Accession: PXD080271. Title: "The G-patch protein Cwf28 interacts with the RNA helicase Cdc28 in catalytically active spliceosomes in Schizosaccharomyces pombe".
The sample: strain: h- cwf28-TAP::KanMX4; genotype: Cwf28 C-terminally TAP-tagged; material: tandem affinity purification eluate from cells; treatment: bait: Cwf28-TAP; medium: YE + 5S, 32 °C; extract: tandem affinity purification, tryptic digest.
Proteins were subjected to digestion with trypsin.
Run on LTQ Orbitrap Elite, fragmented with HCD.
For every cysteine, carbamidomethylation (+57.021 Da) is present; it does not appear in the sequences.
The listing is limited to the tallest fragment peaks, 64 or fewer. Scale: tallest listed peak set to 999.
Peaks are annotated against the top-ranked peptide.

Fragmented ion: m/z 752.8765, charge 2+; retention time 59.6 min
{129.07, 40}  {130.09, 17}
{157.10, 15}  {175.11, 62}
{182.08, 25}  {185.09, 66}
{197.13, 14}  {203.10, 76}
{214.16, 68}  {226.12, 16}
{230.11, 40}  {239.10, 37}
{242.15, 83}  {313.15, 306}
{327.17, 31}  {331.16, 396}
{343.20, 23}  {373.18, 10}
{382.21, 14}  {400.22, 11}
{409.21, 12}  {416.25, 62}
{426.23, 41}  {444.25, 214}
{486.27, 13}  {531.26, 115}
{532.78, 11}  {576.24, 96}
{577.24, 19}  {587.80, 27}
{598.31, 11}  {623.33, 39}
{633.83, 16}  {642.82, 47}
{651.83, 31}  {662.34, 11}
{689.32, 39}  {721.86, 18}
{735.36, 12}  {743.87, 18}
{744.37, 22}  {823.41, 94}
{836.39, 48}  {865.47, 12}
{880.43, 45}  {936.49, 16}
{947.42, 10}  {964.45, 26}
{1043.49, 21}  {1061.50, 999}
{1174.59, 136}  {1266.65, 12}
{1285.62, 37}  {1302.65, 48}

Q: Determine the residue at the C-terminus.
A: The residue is tyrosine (Y).

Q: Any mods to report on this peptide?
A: No, there is none to report.

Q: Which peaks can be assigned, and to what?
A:
- y1, 182.08
- y2, 239.10
- y5, 576.24
- y6, 689.32
- y7, 836.39
- y8, 964.45
- y9, 1061.50
- y9²⁺, 531.26
- y10, 1174.59
- y10²⁺, 587.80
- y11, 1302.65
- y11²⁺, 651.83
- b2, 203.10
- b3, 331.16
- b4, 444.25
- b10²⁺, 598.31
- b11, 1266.65
- b11²⁺, 633.83
- b12²⁺, 662.34
- y8-NH3, 947.42
- y9-H2O, 1043.49
- y11-NH3, 1285.62
- y11-H2O²⁺, 642.82
- b2-H2O, 185.09
- b3-H2O, 313.15
- b4-H2O, 426.23
- a2, 175.11
- a4, 416.25
- precursor-H2O²⁺, 743.87
- precursor-NH3²⁺, 744.37
- int(AG), 129.07
- int(QL-CO), 214.16
- int(PQ), 226.12
- int(TQ), 230.11
- int(QL), 242.15
- int(TQL), 343.20
- int(PQF), 373.18
- int(LPQF), 486.27
- int(PQFLH), 623.33

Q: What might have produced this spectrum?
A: TTQLPQFLHEAGY (almost certain, 99%)